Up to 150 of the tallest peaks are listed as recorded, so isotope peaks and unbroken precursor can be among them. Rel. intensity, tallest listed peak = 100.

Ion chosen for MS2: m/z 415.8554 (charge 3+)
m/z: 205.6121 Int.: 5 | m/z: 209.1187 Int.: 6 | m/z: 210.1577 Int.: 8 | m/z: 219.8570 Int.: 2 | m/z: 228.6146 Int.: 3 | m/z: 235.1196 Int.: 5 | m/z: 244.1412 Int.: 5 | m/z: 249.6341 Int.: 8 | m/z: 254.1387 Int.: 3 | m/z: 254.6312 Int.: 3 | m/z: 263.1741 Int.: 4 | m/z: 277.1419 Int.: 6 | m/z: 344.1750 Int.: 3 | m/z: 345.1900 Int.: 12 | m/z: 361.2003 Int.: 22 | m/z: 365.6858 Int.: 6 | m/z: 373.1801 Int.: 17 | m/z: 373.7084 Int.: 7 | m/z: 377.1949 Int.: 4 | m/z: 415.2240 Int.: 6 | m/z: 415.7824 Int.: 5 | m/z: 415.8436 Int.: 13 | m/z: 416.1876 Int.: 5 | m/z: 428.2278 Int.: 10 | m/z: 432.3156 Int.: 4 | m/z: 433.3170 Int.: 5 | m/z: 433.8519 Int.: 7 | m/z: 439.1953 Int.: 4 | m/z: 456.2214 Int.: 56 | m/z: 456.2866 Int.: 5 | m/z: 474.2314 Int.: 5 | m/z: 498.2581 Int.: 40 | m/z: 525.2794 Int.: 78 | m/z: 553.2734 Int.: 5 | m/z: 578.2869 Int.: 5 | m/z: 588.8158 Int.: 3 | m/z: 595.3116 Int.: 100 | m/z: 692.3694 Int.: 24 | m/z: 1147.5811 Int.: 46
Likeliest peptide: RSET[Phospho]PPHWR
Chance of being right: 99%
PTMs: phosphorylation on T4 | Molecular formula: C51H77N18O17P | Matched intensity: 56% | Source protein: Peptidyl-prolyl cis-trans isomerase G (PPIG, Q13427) | Organism: Homo sapiens | Neutral mass: 1244.544 Da | Stretches of unproven order: R1-S2, W8-R9
Matched peaks: y2 (361.2003) | y3 (498.2581) | y3^2 (249.6341) | y4 (595.3116) | y5 (692.3694) | b2 (244.1412) | b3 (373.1801) | y2-NH3 (344.1750) | y4-NH3 (578.2869) | b4-H3PO4 (456.2214) | b4-H3PO4^2 (228.6146) | b5-H3PO4 (553.2734) | b5-H3PO4^2 (277.1419) | a3 (345.1900) | int PH (235.1196)

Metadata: The sample was obtained from Homo sapiens. Proteolytic enzyme: trypsin. Instrument | Q Exactive HF-X. Fragment peaks have been charge-reduced to 1+ wherever their charge could be determined.